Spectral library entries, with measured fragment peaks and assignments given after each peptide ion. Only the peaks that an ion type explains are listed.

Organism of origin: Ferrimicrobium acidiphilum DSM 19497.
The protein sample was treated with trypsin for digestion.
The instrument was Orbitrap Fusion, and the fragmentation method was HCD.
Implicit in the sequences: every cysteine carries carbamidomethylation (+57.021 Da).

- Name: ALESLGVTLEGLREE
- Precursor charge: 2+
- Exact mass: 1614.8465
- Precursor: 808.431
mz	Relative intensity [%]	annotation
157.132	9	a2
185.127	14	b2
243.132	2	internal LE
314.169	7	b3
383.191	10	b4-H2O
401.202	10	b4
433.204	8	y3
486.291	6	a5
496.276	9	b5-H2O
514.285	4	b5
553.296	2	b6-H2O
571.308	6	b6
603.309	20	y5
642.379	2	a7
652.364	6	b7-H2O
670.380	9	b7
732.350	24	y6
753.418	2	b8-H2O
771.426	2	b8
799.423	5	parent-H2O++
845.434	17	y7
866.504	3	b9-H2O
946.483	68	y8
1045.554	20	y9
1084.565	4	y10-H2O
1102.573	100	y10
1215.655	17	y11
1302.687	27	y12
1339.746	5	b13
1431.737	10	y13
Conf.: secure